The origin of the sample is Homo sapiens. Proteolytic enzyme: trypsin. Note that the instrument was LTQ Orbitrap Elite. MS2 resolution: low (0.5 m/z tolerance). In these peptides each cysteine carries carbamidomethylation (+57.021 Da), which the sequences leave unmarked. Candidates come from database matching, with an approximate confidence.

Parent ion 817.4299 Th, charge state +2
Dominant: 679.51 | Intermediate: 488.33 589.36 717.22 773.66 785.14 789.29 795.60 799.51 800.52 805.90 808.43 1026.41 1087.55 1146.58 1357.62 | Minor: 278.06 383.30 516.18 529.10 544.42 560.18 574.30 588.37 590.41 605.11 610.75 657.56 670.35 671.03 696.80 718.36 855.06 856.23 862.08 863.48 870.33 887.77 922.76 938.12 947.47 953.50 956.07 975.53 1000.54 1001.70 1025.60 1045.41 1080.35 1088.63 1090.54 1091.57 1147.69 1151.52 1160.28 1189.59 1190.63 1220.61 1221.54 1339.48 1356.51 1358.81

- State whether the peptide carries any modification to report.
  Yes, the peptide carries a heavy SILAC label on R14.

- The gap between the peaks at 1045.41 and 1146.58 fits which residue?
  The spacing of 101.17 matches threonine (T), whose residue mass is 101.05.

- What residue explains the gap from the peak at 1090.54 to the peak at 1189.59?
  The difference is 99.05, which corresponds to valine (V), residue mass 99.07.

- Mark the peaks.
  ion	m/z
y4	488.33
b5	544.42
y5	589.36
y5 iso1	590.41
y12(2+)	679.51
y6	718.36
precursor-H2O(2+)	808.43
y8	975.53
b9	1045.41
y9	1090.54
y9 iso1	1091.57
b10	1146.58
b10 iso1	1147.69
y10	1189.59
y10 iso1	1190.63
y12	1357.62
y12 iso1	1358.81

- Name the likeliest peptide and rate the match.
  1) LYPAVDEQETPLPR[Label:13C(6)] (0.99)

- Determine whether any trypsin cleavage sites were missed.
  No site was missed.

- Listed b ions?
  b5, b9 and b10.